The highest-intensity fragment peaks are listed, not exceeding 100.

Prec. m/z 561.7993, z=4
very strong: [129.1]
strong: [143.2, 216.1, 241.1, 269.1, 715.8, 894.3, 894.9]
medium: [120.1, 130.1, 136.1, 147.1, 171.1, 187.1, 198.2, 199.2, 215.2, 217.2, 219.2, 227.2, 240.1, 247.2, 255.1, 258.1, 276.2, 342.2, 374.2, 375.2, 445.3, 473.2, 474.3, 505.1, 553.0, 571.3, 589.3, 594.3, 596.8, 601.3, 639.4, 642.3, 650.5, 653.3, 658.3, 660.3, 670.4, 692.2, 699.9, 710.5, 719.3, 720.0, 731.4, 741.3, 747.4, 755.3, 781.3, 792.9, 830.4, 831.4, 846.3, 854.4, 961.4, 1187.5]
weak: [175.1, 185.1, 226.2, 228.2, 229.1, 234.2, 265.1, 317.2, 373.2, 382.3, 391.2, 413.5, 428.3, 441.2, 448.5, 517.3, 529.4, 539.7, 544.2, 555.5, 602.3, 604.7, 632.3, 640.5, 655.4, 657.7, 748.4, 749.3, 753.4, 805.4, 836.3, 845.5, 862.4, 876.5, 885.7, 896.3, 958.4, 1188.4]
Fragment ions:
  147.1 y1 +K
  276.2 y2 +E
  375.2 y3 +V
  474.3 y4 +V
  589.3 y5 +D
  660.3 y6 +A
  747.4 y7 +S
  374.2 y7++
  846.3 y8 +V
  961.4 y9 +D
  1187.5 y11 +PE
  594.3 y11++
  658.3 y12++ +K
  781.3 y14++ +FV
  894.3 y16++ +PE
  958.4 y17++ +K
  715.8 y20+++ +AAS
  171.1 b2 +VA
  229.1 b5++ +ASK
  342.2 b7++ +PE
  830.4 b8 +F
  529.4 b10++ +VK
  699.9 b13++ +PED
  749.3 b14++ +V
  792.9 b15++ +S
  129.1 y1-H2O
  258.1 y2-H2O
  571.3 y5-H2O
  143.2 a2
  642.3 b12++ or y6-H2O
  120.1 F immonium
  748.4 y7 isotope
  1188.4 y11 isotope
Hits:
  VAASKPEFVKPEDVSADVVEK 99%
Molecular formula: C100H162N24O34; Calculated monoisotopic mass: 2243.1685 Da; Error: -0.2 ppm; Bonds covered: 17 of 20; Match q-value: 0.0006; Termini: one end was not made by the enzyme; Stretches of unproven order: A3-S4, P6-E7, P11-E12

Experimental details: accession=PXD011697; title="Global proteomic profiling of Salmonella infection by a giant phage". The sample is from Salmonella phage SPN3US. Sample conditions: material: cells; medium: M9CA medium with glucose. Proteins were subjected to digestion with trypsin. The instrument in this experiment was Orbitrap Fusion Lumos. Fragment m/z values are accurate only to about 0.5.